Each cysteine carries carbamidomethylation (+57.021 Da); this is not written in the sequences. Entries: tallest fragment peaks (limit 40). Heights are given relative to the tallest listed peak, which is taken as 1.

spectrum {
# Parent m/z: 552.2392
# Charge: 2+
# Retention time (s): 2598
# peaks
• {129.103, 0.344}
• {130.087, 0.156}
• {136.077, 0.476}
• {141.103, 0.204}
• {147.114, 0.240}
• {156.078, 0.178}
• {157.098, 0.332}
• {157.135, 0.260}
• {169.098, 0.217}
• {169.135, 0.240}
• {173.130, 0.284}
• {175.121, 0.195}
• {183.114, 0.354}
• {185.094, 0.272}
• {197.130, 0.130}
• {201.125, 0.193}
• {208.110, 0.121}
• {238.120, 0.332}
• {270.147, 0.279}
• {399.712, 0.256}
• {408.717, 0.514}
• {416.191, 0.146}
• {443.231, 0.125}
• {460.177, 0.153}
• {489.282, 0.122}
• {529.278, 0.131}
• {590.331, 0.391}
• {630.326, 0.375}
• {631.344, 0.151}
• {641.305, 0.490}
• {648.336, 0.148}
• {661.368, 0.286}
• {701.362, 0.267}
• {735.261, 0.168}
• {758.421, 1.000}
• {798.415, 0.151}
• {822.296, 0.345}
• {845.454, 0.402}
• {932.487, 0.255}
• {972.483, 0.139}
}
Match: ALPSGYEDDH (fair, 75%); else something else (speculative, 25%)
Neutral mass: 1102.464 Da
Peaks accounted for: immonium Y 136.077, y1 156.078, a2 157.135, y8²⁺ 460.177, y6 735.261, y7 822.296

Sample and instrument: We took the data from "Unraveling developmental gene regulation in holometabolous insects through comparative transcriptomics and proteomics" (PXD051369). The sample material stems from Bombyx mori. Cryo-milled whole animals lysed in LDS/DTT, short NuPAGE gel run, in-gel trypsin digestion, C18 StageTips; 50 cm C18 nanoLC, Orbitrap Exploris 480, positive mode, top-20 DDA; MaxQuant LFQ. Conditions of this sample: material: whole animal; time: egg, freshly laid (white); stage: egg. The digesting enzyme was trypsin. The measurements used Orbitrap Exploris 480 as the mass spectrometer and HCD for fragmentation.